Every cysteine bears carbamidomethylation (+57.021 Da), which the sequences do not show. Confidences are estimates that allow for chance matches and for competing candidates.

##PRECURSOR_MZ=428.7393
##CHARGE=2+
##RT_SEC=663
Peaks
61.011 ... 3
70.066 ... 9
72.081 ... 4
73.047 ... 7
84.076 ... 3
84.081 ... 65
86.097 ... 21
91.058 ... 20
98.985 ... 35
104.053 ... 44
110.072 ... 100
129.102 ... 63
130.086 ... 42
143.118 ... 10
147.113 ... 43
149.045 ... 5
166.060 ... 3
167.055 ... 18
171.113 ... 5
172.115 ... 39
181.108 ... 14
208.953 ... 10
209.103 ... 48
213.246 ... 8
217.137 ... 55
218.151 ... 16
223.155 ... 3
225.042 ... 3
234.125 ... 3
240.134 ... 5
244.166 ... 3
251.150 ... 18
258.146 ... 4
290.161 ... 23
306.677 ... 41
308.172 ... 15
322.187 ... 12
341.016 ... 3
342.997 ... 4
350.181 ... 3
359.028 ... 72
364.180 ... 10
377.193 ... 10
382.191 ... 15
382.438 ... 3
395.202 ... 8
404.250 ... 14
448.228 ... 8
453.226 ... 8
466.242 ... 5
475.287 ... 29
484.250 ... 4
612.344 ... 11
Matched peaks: [(147.11, "y1 +K"), (218.15, "y2 +A"), (404.25, "y4 +VS"), (475.29, "y5 +A"), (612.34, "y6 +H"), (306.68, "y6^2"), (382.19, "b3 +MLH"), (453.23, "b4 +A"), (129.10, "y1-H2O"), (130.09, "y1-NH3"), (364.18, "b3-H2O"), (217.14, "a2"), (143.12, "int(AV-CO)"), (171.11, "int(AV)"), (181.11, "int(HA-CO)"), (209.10, "int(HA)"), (223.16, "int(LH-CO)"), (240.13, "int(AVS-H2O)"), (251.15, "int(LH)"), (258.15, "int(AVS)"), (308.17, "int(HAV)"), (322.19, "int(LHA)"), (395.20, "int(HAVS)"), (72.08, "imm V"), (84.08, "imm K-NH3"), (86.10, "imm L/I"), (104.05, "imm M"), (110.07, "imm H")]
Candidate: MLHAVSAK
Probability correct: 95%
Chemical formula: C37H65N11O10S
Explained intensity: 71%
Cleavages seen: 5 of 7
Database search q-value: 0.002
Protein match: Phosphomannomutase / phosphoglucomutase (SAMN04488557_4163, A0A1I7NWU2)
Protein positions: 239-246
Residues whose order the peaks leave open: M1-L2, V5-S6

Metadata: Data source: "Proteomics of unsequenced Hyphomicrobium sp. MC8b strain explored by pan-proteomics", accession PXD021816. organism=Hyphomicrobium sp. MC8b. Experimental condition: strain: MC8b; material: cells; medium: mineral minimal medium; time: exponential phase; genome: PRJEB40967. The protease used was trypsin. Acquisition was done on Q Exactive HF.